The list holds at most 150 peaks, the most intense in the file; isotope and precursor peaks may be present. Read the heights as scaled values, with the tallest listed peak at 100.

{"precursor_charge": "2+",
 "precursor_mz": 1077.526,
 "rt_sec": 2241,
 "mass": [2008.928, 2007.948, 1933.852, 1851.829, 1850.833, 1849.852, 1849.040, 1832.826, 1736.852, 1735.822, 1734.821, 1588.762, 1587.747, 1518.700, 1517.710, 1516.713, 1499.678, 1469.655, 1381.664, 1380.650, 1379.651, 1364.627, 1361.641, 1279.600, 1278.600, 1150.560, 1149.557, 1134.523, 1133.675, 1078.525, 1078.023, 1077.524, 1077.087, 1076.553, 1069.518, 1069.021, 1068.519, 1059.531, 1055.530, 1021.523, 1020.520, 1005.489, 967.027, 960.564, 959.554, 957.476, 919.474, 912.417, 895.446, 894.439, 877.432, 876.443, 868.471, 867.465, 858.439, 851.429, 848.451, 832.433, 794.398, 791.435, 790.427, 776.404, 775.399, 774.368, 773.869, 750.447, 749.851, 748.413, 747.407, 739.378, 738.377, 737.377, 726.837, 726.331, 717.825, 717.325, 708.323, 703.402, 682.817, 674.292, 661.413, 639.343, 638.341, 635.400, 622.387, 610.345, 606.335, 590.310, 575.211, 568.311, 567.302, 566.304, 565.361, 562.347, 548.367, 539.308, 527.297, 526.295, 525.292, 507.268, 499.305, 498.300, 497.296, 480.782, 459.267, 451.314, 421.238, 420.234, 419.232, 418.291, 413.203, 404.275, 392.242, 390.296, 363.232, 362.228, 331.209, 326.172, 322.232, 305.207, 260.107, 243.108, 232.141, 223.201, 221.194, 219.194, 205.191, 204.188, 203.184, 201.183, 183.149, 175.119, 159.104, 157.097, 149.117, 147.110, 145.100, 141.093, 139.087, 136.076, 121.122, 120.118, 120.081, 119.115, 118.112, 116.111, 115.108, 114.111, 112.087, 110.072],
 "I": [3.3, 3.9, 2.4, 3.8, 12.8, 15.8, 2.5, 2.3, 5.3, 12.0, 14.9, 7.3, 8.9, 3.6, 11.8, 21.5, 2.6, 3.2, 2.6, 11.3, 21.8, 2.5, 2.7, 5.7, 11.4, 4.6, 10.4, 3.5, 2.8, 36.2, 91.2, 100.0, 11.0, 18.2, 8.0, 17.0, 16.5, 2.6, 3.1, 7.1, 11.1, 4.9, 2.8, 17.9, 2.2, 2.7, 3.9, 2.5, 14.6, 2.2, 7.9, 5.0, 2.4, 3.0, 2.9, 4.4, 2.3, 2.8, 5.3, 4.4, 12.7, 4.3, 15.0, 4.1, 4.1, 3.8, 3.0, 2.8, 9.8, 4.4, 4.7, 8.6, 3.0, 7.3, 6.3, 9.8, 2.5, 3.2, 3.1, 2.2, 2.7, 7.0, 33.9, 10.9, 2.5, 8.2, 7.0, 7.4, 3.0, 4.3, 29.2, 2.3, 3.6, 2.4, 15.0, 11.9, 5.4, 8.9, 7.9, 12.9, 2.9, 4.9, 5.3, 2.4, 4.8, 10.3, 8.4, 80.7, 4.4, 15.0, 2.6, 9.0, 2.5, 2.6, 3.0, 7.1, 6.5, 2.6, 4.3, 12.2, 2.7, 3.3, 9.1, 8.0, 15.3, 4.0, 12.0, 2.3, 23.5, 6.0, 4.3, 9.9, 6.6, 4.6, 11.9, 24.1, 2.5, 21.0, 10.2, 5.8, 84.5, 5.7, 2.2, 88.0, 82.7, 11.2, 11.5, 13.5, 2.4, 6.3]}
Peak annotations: 175.119 (y1), 232.141 (y2), 331.209 (y3), 459.267 (y4), 590.310 (y5), 703.402 (y6), 790.427 (y7), 919.474 (y8), 1020.520 (y9), 1149.557 (y10), 1278.600 (y11), 1379.651 (y12), 1516.713 (y13), 1587.747 (y14), 1734.821 (y15), 420.234 (b1), 567.302 (b2), 638.341 (b3), 775.399 (b4), 876.443 (b5), 1005.489 (b6), 1134.523 (b7), 1364.627 (b9), 682.817 (b9++), 726.331 (b10++), 912.417 (b13++), 1361.641 (y12-H2O), 1499.678 (y13-NH3), 749.851 (y13-H2O++), 858.439 (b5-H2O), 717.325 (b10-H2O++), 773.869 (b11-H2O++), 392.242 (a1), 539.308 (a2), 610.345 (a3), 747.407 (a4), 848.451 (a5), 1068.519 (parent-H2O++), 1077.524 (parent++), 157.097 (int. VG), 260.107 (int. MQ), 110.072 (immonium H), 112.087 (immonium R-NH3), 114.111 (reporter ion), 115.108 (reporter ion), 116.111 (reporter ion), 118.112 (reporter ion), 119.115 (reporter ion), 120.118 (reporter ion), 121.122 (reporter ion), 421.238 (b1 iso1), 568.311 (b2 iso1), 639.343 (b3 iso1), 717.825 (b10-H2O++ iso1), 726.837 (b10++ iso1), 748.413 (a4 iso1), 774.368 (b11-H2O++ iso1), 776.404 (b4 iso1), 791.435 (y7 iso1), 1021.523 (y9 iso1), 1069.021 (parent-H2O++ iso1), 1069.518 (parent-H2O++ iso2), 1078.023 (parent++ iso1), 1078.525 (parent++ iso2), 1150.560 (y10 iso1), 1279.600 (y11 iso1), 1380.650 (y12 iso1), 1381.664 (y12 iso2), 1517.710 (y13 iso1), 1518.700 (y13 iso2), 1588.762 (y14 iso1), 1735.822 (y15 iso1)
Rank 1: (itraq8)-DFAHTEETESIMQVGR 0.99
Mods: an iTRAQ 8-plex tag on the N-terminus | Backbone bonds with an ion: 15 of 15 | Source protein: Sulfatase N-terminal domain-containing protein (C7M84_000179, A0A423TX87) | Location: 145-160 | Measured neutral mass: 2153.037 Da | Termini: one end was not made by the enzyme

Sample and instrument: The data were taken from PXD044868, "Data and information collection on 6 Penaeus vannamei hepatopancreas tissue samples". In terms of species, the sample is from Penaeus vannamei. Recorded for this sample: material: hepatopancreas; treatment: white spot syndrome virus infection; time: 12 h post infection. Enzyme: trypsin. Which instrument? Q Exactive HF.